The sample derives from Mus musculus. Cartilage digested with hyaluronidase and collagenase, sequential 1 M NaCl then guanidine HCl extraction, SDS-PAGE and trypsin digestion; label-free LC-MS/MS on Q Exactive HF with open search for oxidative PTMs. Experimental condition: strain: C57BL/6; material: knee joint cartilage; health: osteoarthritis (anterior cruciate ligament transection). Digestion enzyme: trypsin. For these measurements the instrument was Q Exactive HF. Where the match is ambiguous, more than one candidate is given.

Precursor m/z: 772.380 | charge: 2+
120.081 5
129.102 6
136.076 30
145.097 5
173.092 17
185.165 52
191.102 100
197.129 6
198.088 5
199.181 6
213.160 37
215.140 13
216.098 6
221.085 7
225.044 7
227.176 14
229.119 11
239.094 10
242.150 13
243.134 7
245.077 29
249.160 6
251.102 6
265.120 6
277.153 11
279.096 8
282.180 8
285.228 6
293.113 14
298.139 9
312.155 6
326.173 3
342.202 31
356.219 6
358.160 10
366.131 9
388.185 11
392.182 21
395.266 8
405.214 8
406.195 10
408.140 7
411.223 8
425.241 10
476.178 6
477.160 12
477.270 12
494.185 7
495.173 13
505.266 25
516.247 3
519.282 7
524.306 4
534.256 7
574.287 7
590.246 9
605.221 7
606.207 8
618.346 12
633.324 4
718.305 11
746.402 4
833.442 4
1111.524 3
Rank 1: IVEYLQSYDEITA
Estimated probability: 0.99
Other contenders: none close
Monoisotopic mass: 1542.7454 Da
Bond coverage: 8 of 12
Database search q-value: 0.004
Protein match: Sarcoplasmic/endoplasmic reticulum calcium ATPase 1 (Atp2a1, Q8R429)
Measured neutral mass: 1542.745 Da
Cleavage: one end was not made by the enzyme
Peak identities:
mz,ion
191.102,y2
185.165,a2
213.160,b2
342.202,b3
136.076,immonium Y
245.077,int DE
505.266,b4
392.182,int VEY
173.092,y2-H2O
293.113,int EY
495.173,int SYDE
215.140,int IT
242.150,int LQ
477.270,a4
618.346,b5
277.153,int YL
388.185,int EYL-H2O
229.119,int VE
406.195,int EYL
358.160,int DEI
366.131,int SYD
279.096,int YD
405.214,int YLQ
408.140,int YDE
243.134,int EI
534.256,int EYLQ
494.185,int QSYD
265.120,int EY-CO
216.098,int QS
249.160,int YL-CO
251.102,int SY
197.129,int IT-H2O
198.088,int QS-H2O
746.402,b6
833.442,b7
1111.524,b9